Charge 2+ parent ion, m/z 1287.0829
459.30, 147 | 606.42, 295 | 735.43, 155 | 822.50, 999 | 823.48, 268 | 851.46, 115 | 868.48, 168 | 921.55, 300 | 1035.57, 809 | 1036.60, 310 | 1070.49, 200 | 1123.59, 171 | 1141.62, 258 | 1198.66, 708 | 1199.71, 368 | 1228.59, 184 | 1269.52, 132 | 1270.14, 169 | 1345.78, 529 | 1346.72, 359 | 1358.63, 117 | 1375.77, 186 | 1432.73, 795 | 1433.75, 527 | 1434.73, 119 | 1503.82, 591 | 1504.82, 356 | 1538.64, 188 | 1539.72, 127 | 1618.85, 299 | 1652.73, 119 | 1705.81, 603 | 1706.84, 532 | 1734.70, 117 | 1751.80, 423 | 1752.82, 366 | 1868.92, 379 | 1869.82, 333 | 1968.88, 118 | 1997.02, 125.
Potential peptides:
1. VGEQYQYSDASFYNVSEFLNGR 99%
Calculated monoisotopic mass: 2572.1506 Da
Precursor error: +0.2 ppm
Explained intensity: 96%
Bonds covered: 14 of 21
Protein match: GDSL-like Lipase/Acylhydrolase (SAMN02745229_02877, A0A1M6A4P7)
Protein's organism: Butyrivibrio fibrisolvens
Precursor neutral mass: 2572.151 Da
Order taken from the database: V1-Y5, L19-R22
Marked peaks: y4 459.30 | y5 606.42 | y6 735.43 | y7 822.50 | y7 iso1 823.48 | b7-NH3 851.46 | b7 868.48 | y8 921.55 | y9 1035.57 | y9 iso1 1036.60 | b9 1070.49 | b10-H2O 1123.59 | b10 1141.62 | y10 1198.66 | y10 iso1 1199.71 | b11 1228.59 | y11 1345.78 | y11 iso1 1346.72 | b12-NH3 1358.63 | b12 1375.77 | y12 1432.73 | y12 iso1 1433.75 | y13 1503.82 | y13 iso1 1504.82 | b13 1538.64 | b13 iso1 1539.72 | y14 1618.85 | b14 1652.73 | y15 1705.81 | y15 iso1 1706.84 | b15-NH3 1734.70 | b15 1751.80 | b15 iso1 1752.82 | y16 1868.92 | y16 iso1 1869.82 | y17 1997.02

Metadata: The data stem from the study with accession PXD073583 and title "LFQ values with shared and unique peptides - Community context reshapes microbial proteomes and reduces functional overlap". The sample: medium: YCFA medium. The sample was digested using trypsin. Acquired with CID fragmentation. Fragment tolerance: 0.5 m/z.